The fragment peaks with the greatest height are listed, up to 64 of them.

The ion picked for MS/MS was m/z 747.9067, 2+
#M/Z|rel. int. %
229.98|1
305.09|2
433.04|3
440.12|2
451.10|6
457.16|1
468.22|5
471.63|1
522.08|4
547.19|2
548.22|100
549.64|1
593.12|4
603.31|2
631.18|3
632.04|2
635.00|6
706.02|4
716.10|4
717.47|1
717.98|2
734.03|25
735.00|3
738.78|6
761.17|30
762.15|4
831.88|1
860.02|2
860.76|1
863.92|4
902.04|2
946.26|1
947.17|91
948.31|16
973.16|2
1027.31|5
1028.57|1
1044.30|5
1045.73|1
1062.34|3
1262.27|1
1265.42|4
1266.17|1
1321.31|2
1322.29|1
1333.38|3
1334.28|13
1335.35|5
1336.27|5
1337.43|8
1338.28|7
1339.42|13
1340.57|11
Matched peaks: 440.12 a1; 451.10 y1; 468.22 b1; 548.22 y2; 603.31 a2; 631.18 b2; 632.04 b2 isotope; 738.78 precursor-H2O++; 947.17 b5; 948.31 b5 isotope; 1044.30 b6
Sequences that fit: {"(+304.21)-YYSNDPK(+304.21)": 0.85}
Elemental formula: C56[13C]14H105N11[15N]4O20
Calculated mass: 1493.8011 Da
Mass error: -1.5 ppm
Intensity explained: 55%
Protein's organism: Bacillus phage
Observed mass: 1493.799 Da

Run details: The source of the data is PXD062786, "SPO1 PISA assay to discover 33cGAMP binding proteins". Species: Bacillus phage SPO1. The study asks which proteins in Bacillus phage SPO1-infected cell lysate bind the bacterial immune signal 3′3′-cGAMP, as part of discovering the anti-CBASS protein Acb4. Lysates were incubated with buffer, 3′3′-cGAMP or 3′3′-cGG, heated across a temperature gradient, and the soluble proteins were compared by TMT-multiplexed proteome integral solubility alteration (PISA) proteomics. Sample details: material: phage-infected cell lysate; extract: soluble protein after heat treatment (PISA); multiplexed conditions: buffer control, 3′3′-cGAMP 200 µM, 3′3′-cGG 200 µM; heat gradient 48–58 °C. The protease used was trypsin. Acquired on Orbitrap Eclipse with CID. Fragment m/z values are accurate only to about 0.5.